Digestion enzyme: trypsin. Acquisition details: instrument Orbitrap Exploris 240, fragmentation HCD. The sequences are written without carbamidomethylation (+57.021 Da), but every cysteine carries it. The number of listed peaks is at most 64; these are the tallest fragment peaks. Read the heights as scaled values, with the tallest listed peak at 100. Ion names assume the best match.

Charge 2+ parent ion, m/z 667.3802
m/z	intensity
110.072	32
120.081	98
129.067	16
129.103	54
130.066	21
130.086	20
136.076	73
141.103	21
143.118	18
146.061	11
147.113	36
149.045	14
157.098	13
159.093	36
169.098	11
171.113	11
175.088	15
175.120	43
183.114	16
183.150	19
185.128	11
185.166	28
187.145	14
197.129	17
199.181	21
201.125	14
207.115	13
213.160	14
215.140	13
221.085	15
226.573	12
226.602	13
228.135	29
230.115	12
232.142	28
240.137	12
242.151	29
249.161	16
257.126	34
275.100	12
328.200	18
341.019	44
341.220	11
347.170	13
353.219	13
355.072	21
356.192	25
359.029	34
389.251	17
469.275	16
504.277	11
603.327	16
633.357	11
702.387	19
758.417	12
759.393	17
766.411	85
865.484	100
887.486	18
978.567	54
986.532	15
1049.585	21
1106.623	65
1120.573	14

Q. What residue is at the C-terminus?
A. Arginine, symbol R.

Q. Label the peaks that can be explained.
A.
y1	175.120
y3	389.251
y4	504.277
y6	766.411
y7	865.484
y8	978.567
y9	1049.585
y10	1106.623
b2	129.067
b3	228.135
b5	356.192
b6	469.275
a5	328.200
internal GAL	242.151
internal VGAL	341.220
immonium Y	136.076

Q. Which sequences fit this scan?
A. GAVGALVVYDITR
How sure: high, 99%